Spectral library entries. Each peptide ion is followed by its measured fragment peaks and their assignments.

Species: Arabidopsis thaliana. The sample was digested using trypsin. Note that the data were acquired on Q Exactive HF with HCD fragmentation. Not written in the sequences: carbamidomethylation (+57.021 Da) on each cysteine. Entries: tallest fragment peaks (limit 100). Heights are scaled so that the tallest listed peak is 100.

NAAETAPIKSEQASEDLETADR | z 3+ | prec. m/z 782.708
110.07=13;
117.06=5;
120.08=66;
129.10=100;
136.08=14;
141.07=9;
147.11=10;
158.09=69 <a2>;
159.09=24;
173.09=6 <internal-TA>;
175.12=37 <y1>;
183.15=9;
186.09=93 <b2>;
201.09=7 <internal-AE>;
222.12=7;
229.13=6 <a3>;
234.15=15;
240.10=8 <b3-17>;
240.13=38;
244.13=6;
253.09=5;
253.37=6;
255.66=6;
257.12=59 <b3>;
259.48=5;
302.08=52;
302.12=11;
302.13=10 <internal-AET>;
339.24=11 <internal-PIK>;
361.18=7 <y3>;
386.17=31 <b4>;
387.19=13;
411.19=6;
433.24=10;
435.22=11;
444.21=8;
462.23=28 <y4>;
480.27=8;
497.45=6;
523.21=10;
540.24=9 <b6-18>;
541.23=23 <b6-17>;
557.24=8;
558.25=11 <b6>;
591.28=34 <y5>;
596.77=29;
597.26=21;
623.29=10;
644.30=11;
677.54=7;
683.34=6;
689.81=12;
690.30=12;
704.36=28 <y6>;
725.81=7 <y13(2+)>;
735.35=6;
750.35=7;
754.40=8;
773.36=9;
773.86=9;
811.37=7;
819.39=32 <y7>;
894.93=77 <y16(2+)>;
930.45=31 <y17(2+)>;
940.44=9;
948.42=9 <y8>;
980.97=37 <y18(2+)>;
1035.46=26 <y9>;
1037.00=8 <y19-17(2+)>;
1045.50=36 <y19(2+)>;
1055.46=25;
1081.01=36 <y20(2+)>;
1106.49=27 <y10>;
1149.52=7;
1150.53=8;
1192.52=9;
1234.56=10 <y11>;
1287.61=8;
1450.62=13 <y13>;
1988.36=9
Match confidence: 99%

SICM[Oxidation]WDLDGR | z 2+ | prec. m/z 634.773
104.05=3 <M immonium>;
110.07=6;
116.07=3;
118.71=2;
120.08=13;
128.11=3;
129.10=15;
130.06=2;
130.09=2;
133.04=35 <C(cam) immonium>;
136.08=40;
147.11=8;
153.07=3;
158.09=2 <y1-17>;
159.09=3 <W immonium>;
172.11=6;
173.11=2;
173.13=100 <a2>;
173.14=2;
173.15=2;
175.12=9 <y1>;
197.13=2;
199.18=2;
201.12=20 <b2>;
212.10=2;
215.14=3;
216.08=9;
217.06=7;
217.14=25;
227.05=10;
232.14=58 <y2>;
233.09=2;
243.13=2;
244.07=7;
244.17=12;
245.13=7;
246.18=2;
251.10=30;
261.16=2;
270.14=5;
279.10=9;
291.05=10;
302.07=5;
302.11=6 <internal-WD>;
308.07=26 <internal-CM[Oxidation]>;
323.14=4;
347.17=16 <y3>;
358.14=2;
361.15=16 <b3>;
364.16=7;
374.17=2;
402.27=2;
417.18=6;
436.24=2;
449.15=2 <internal-M[Oxidation]WD>;
454.70=3 <y7(2+)>;
457.21=2;
460.25=22 <y4>;
461.25=2;
463.23=8;
464.23=8;
493.71=2;
494.21=4;
502.72=13 <y8-64(2+)>;
508.19=2 <b4>;
525.71=10 <y8-18(2+)>;
534.72=54 <y8(2+)>;
537.28=2;
562.30=8;
563.30=10;
575.28=37 <y5>;
594.28=2;
602.77=9;
609.18=6 <internal-CM[Oxidation]WD>;
625.30=2;
637.81=2;
644.40=2;
675.38=3;
676.38=5;
722.36=2;
723.35=4;
724.35=5;
743.35=2 <y6-18>;
761.36=66 <y6>;
773.44=2;
774.44=3;
819.89=2;
828.40=2;
837.30=2;
844.39=14 <y7-64>;
887.40=2;
901.50=3;
902.50=8;
908.39=26 <y7>;
973.43=2;
989.53=13;
1004.42=29 <y8-64>;
1051.40=3 <y8-17>;
1068.18=2;
1068.42=38 <y8>
Match confidence: 99%

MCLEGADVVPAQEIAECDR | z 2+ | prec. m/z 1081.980
132.05=2;
133.87=2;
149.07=2;
175.12=4 <y1>;
259.29=2;
274.12=2 <internal-CL>;
283.93=2;
292.08=15 <b2>;
302.09=13;
314.15=4;
405.16=8 <b3>;
450.17=4 <y3>;
454.19=2;
531.22=3;
534.20=4 <b4>;
551.53=2;
586.84=2;
650.25=8 <y5>;
731.28=3;
759.27=2 <b7-18>;
763.32=3;
777.29=9 <b7>;
876.35=12 <b8>;
876.53=2;
892.40=2;
945.94=2;
975.43=4 <b9>;
1014.43=2;
1188.53=100 <y10>;
1287.60=24 <y11>;
1386.66=3 <y12>;
1501.67=10 <y13>;
1629.73=7 <y15>
Match confidence: 99%